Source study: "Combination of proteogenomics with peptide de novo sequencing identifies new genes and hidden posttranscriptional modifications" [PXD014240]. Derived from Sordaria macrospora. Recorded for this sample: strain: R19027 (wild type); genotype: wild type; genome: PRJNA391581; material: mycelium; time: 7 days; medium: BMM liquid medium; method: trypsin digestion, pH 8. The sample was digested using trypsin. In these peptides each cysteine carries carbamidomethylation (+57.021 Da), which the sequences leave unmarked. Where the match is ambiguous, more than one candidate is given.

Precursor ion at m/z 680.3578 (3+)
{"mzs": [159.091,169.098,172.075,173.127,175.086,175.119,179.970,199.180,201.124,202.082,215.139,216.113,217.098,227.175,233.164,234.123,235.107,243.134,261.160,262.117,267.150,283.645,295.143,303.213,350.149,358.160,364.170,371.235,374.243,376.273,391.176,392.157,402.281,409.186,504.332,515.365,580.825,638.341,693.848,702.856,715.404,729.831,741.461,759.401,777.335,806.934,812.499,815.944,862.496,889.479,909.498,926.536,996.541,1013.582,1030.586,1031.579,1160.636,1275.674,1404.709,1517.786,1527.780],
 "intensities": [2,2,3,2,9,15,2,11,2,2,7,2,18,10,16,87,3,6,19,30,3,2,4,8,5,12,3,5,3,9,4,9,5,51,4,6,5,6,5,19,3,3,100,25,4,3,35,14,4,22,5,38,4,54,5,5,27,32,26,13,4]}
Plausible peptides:
  NFFLLEDFSNAPELVKR (0.99)
Formula: C95H143N23O27; Error: -0.4 ppm; Bonds covered: 14 of 16; Protein match: Uncharacterized protein (SMACR_07064, A0A8S9A0S4); Taxon: Sordaria macrospora; Residues whose order the peaks leave open: N1-F2, P12-E13
Explained peaks:
mz,ion
169.098,internal-AP
175.119,y1
199.180,internal-LL-28
202.082,internal-SN
215.139,internal-LE-28
217.098,internal-FS-18
227.175,internal-LL
233.164,internal-FL-28
234.123,a2
235.107,internal-FS
243.134,internal-LE
261.160,internal-FL
262.117,b2
267.150,internal-FF-28
295.143,internal-FF
303.213,y2
358.160,internal-LED
371.235,y6^2
374.243,internal-FLL
391.176,b3-18
392.157,b3-17
402.281,y3
409.186,b3
515.365,y4
580.825,y10^2
638.341,y11^2
693.848,y12-18^2
702.856,y12^2
741.461,y6
759.401,y13^2
806.934,y14-18^2
812.499,y7
815.944,y14^2
889.479,y15^2
926.536,y8
996.541,y9-17
1013.582,y9
1160.636,y10
1275.674,y11
1404.709,y12
1517.786,y13